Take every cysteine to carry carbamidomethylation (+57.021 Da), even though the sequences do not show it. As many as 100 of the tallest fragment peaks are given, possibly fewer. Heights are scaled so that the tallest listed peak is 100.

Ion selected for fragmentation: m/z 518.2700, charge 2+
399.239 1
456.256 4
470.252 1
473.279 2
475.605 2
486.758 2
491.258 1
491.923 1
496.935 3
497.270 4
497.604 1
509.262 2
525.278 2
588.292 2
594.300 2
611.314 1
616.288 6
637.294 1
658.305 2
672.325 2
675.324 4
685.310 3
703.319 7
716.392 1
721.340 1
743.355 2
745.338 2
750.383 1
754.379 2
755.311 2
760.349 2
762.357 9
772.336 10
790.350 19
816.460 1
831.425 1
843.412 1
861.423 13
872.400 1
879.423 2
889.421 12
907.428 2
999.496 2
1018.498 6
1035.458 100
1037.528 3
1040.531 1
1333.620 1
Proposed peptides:
  RELGCSSVK 0.99
Modified residues: only the fixed ones
Formula: C41H74N14O15S
Precursor mass error: +7.3 ppm
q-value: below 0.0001
Protein: Ketosamine-3-kinase (Fn3krp, Q8K274)
Protein positions: 7-15
Protein's organism: Mus musculus
Residues whose order the peaks leave open: none
Fragment annotation:
- 399.239: b3
- 456.256: b4
- 509.262: p-H2O++
- 588.292: a5
- 616.288: b5
- 637.294: y6
- 675.324: a6
- 685.310: b6-H2O
- 703.319: b6
- 750.383: y7
- 762.357: a7
- 772.336: b7-H2O
- 790.350: b7
- 861.423: y8-H2O
- 872.400: b8-NH3
- 879.423: y8
- 889.421: b8

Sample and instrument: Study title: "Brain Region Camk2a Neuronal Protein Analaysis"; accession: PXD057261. Origin (species): Mus musculus. Camk2a+ excitatory neurons in mice were labelled in vivo with a cell-type-specific BONCAT tool (mutant PheRS expressed under Camk2a-Cre), brain regions were dissected, and labelled nascent proteins were enriched and analysed by LC-MS. These runs compare cortex from a BONCAT transgenic mouse with a wild-type background control to identify labelled neuronal proteins. Recorded for this sample: extract: BONCAT-labelled protein enrichment (DBCO beads). Protease used: trypsin. Instrument | timsTOF Pro.